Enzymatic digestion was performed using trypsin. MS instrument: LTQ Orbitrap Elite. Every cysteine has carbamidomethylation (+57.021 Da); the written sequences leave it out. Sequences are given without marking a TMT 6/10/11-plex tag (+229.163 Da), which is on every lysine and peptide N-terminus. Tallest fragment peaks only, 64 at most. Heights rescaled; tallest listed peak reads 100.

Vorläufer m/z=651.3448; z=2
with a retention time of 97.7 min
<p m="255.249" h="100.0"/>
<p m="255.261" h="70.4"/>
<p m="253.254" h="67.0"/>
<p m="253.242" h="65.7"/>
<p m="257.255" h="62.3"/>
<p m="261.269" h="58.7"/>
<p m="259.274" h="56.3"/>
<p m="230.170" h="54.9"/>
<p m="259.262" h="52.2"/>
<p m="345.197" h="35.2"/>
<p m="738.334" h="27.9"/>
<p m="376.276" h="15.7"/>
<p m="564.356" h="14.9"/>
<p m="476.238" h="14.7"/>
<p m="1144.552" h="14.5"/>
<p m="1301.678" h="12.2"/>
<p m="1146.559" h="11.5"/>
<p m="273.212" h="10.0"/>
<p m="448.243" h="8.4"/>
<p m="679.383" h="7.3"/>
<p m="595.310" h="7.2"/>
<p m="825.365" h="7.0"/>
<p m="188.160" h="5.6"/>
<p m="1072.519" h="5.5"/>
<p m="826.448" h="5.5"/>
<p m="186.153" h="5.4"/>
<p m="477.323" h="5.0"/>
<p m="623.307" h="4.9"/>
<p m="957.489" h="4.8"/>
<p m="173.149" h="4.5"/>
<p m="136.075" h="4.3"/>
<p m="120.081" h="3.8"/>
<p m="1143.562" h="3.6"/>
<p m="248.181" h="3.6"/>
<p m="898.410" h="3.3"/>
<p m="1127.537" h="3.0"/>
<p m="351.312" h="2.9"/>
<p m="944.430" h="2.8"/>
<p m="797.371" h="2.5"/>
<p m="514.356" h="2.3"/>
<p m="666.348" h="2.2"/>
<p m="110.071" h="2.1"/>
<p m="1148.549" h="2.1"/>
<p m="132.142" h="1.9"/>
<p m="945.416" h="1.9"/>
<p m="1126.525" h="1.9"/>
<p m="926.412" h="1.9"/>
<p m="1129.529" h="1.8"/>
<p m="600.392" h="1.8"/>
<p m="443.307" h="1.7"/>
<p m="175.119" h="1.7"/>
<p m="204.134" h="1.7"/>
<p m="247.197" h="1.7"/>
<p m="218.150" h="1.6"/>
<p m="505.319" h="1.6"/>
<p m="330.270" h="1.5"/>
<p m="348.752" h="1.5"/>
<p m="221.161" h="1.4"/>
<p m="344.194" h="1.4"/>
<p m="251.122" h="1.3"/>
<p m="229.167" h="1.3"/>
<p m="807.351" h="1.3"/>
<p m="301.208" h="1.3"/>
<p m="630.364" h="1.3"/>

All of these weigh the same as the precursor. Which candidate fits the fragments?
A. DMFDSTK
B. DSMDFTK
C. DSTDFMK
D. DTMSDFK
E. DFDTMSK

Choice A, DMFDSTK.

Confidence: 99%
Annotated peaks:
120.081: F immonium
230.170: cleaved tag
345.197: b1
376.276: y1
448.243: a2
476.238: b2
477.323: y2
564.356: y3
595.310: a3
623.307: b3
679.383: y4
738.334: b4
797.371: a5
807.351: b5-H2O
825.365: b5
826.448: y5
926.412: b6
957.489: y6
1301.678: p